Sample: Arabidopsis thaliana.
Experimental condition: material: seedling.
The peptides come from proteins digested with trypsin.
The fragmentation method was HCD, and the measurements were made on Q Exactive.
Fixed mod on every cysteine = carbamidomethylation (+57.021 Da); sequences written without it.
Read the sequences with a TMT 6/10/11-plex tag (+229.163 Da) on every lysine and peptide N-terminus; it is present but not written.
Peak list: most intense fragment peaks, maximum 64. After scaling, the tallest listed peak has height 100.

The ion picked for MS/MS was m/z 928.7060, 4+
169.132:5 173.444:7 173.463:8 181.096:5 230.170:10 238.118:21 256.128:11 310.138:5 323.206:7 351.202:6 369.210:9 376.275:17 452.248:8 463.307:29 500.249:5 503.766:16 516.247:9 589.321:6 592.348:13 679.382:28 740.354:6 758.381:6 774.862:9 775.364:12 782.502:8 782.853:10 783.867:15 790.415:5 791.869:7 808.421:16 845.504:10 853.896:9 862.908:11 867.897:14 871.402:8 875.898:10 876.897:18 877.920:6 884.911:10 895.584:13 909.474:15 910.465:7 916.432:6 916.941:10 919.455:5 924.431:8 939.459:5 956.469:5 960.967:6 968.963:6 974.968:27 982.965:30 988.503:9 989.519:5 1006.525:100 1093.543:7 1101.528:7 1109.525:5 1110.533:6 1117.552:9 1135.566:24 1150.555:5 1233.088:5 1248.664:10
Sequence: LMDYGFHGPTMSWPVPGTLM[Oxidation]IEPTESESK
Posterior probability: 75%
Lower-ranked matches: LMDYGFHGPTM[Oxidation]SWPVPGTLMIEPTESESK [20%]
Positional isomers that this scan does not fully resolve.
Measured neutral mass: 3710.795 Da
Explained peaks, taking the likeliest candidate:
169.132 5 n/a
173.444 7 n/a
173.463 8 n/a
181.096 5 n/a
230.170 10 cleaved tag
238.118 21 internal-GPT-H2O
256.128 11 internal-GPT
310.138 5 n/a
323.206 7 n/a
351.202 6 internal-PVPG
369.210 9 internal-PGTL
376.275 17 y1
452.248 8 internal-PVPGT
463.307 29 y2
500.249 5 n/a
503.766 16 y7²⁺
516.247 9 internal-PGTLM[Oxidation]
589.321 6 b3
592.348 13 y3
679.382 28 y4
740.354 6 b11²⁺
758.381 6 n/a
774.862 9 b12-H2O²⁺
775.364 12 b12-H2O²⁺ isotope
782.502 8 n/a
782.853 10 n/a
783.867 15 b12²⁺
790.415 5 y5-H2O
791.869 7 n/a
808.421 16 y5
845.504 10 n/a
853.896 9 n/a
862.908 11 n/a
867.897 14 b13-H2O²⁺
871.402 8 n/a
875.898 10 n/a
876.897 18 b13²⁺
877.920 6 n/a
884.911 10 n/a
895.584 13 n/a
909.474 15 y6
910.465 7 n/a
916.432 6 b14-H2O²⁺
916.941 10 b14-H2O²⁺ isotope
919.455 5 y23³⁺
924.431 8 n/a
939.459 5 n/a
956.469 5 b6
960.967 6 n/a
968.963 6 n/a
974.968 27 b15²⁺
982.965 30 n/a
988.503 9 y7-H2O
989.519 5 n/a
1006.525 100 y7
1093.543 7 b7
1101.528 7 n/a
1109.525 5 n/a
1110.533 6 n/a
1117.552 9 y8-H2O
1135.566 24 y8
1150.555 5 b8
1233.088 5 n/a
1248.664 10 y9